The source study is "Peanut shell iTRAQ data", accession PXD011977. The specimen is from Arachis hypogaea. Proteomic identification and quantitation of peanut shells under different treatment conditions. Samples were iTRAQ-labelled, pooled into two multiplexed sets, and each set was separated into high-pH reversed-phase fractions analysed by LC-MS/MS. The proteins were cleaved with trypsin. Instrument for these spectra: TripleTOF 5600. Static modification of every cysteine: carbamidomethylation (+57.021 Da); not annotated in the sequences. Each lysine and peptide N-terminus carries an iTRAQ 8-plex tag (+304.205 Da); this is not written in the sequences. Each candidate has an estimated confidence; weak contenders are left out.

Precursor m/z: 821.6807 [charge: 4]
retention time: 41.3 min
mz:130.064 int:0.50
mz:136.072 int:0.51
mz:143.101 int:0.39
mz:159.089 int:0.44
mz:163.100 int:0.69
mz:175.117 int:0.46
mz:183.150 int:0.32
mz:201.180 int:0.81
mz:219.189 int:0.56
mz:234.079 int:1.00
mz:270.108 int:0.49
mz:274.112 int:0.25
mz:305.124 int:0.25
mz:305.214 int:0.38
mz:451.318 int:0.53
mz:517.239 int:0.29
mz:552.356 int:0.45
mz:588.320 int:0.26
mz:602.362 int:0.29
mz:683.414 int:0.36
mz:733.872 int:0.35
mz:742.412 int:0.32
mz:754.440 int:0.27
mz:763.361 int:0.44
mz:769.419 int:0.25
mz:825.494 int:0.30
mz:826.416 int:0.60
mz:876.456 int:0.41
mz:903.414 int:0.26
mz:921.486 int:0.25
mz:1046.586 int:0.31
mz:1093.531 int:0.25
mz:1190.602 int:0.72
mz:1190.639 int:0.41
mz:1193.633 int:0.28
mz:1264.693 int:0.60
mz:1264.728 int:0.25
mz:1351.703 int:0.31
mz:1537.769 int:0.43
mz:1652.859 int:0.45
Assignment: SRPTVNSFASN[Deamidated]ANVFNSNFVAAMTK [medium] / SRPTVNSFASNAN[Deamidated]VFNSNFVAAMTK [very low]
Peak annotations for the leading candidate: whole tag at 305.214 | y1+ at 451.318 | y2+ at 552.356 | b8-H2O++ at 588.320 | y3+ at 683.414 | b11++ at 733.872 | y4+ at 754.440 | y5+ at 825.494 | b13++ at 826.416 | b7+ at 1046.586 | b9+ at 1264.693 | b10+ at 1351.703 | b12+ at 1537.769